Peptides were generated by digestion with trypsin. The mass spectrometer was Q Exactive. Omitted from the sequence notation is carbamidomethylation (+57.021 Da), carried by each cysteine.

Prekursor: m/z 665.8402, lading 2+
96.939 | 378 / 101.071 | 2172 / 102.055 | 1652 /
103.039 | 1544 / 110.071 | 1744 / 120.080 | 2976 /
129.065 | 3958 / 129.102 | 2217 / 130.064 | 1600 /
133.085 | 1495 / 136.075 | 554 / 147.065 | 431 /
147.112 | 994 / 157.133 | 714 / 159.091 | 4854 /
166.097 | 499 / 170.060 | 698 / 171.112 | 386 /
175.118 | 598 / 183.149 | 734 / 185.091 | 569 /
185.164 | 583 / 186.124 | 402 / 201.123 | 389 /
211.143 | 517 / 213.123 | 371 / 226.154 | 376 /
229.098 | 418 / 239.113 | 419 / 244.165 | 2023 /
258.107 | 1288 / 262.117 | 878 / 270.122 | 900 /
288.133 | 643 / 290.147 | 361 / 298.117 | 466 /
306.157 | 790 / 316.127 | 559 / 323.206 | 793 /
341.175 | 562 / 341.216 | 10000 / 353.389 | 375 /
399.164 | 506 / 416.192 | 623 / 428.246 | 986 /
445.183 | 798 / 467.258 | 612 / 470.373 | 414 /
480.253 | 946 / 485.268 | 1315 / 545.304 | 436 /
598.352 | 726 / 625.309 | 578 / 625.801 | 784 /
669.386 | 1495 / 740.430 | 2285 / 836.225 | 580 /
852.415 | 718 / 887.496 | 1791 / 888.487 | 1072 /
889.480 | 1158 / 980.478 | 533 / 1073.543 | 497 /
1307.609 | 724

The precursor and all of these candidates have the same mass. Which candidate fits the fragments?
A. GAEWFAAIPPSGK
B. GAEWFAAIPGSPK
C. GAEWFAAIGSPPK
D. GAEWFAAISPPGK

GAEWFAAIGSPPK, candidate C.

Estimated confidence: high, 99%
What each peak is: 341.22: y3, 159.09: imm(W), 129.07: b2, 120.08: imm(F), 740.43: y8, 129.10: y1-H2O, 101.07: a2, 244.17: y2, 887.50: y9, 102.06: imm(E), 669.39: y7, 485.27: y5, 258.11: b3, 147.11: y1, 428.25: y4, 323.21: y3-H2O, 598.35: y6, 288.13: internal EW-CO, 467.26: y5-H2O, 185.09: internal SP, 316.13: internal EW, 298.12: internal EW-H2O, 171.11: internal IG, 226.15: y2-H2O, 290.15: internal FAA